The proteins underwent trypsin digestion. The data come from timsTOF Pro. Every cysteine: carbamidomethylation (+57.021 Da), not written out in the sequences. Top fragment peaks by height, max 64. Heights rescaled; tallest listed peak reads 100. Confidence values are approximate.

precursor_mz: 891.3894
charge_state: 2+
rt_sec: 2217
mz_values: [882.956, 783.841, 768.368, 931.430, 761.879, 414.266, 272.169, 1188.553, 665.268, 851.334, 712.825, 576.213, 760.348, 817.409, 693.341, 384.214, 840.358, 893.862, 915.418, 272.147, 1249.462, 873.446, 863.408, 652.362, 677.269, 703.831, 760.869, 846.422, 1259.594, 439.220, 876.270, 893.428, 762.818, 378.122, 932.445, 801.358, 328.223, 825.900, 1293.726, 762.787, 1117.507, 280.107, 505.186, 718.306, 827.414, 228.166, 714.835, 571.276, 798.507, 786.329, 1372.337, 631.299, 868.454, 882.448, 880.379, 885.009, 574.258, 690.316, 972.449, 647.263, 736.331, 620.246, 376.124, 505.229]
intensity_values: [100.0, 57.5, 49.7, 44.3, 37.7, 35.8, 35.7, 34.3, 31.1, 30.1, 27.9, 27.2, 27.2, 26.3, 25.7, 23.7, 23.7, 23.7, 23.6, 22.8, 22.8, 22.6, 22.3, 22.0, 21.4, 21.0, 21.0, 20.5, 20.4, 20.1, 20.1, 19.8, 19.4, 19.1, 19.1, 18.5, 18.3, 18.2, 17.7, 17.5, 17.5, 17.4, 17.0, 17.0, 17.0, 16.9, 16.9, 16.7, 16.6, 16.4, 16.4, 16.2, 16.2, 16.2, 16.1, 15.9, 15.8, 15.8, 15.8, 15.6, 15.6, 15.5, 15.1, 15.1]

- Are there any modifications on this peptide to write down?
  None to report.

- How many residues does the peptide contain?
  Length: 15 residues.

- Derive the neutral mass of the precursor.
  (m/z − 1.00728) × 2 = 1780.764 Da.

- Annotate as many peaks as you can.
  414.266 y4+; 768.368 y7+ +GHC; 931.430 y8+ +Y; 1117.507 y9+ +W; 1188.553 y10+ +A; 1259.594 y11+ +A; 703.831 y12++ +F; 783.841 y13++ +C; 376.124 b3+ +SQC; 665.268 b6+ +FAA; 851.334 b7+ +W; 505.186 b4-H2O+; 576.213 b5-H2O+; 647.263 b6-H2O+

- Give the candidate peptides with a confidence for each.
  SQCFAAWYGHCPGLK
Confidence: 99%

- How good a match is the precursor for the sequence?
  Against the calculated m/z of 891.3980, the error is -9.6 ppm.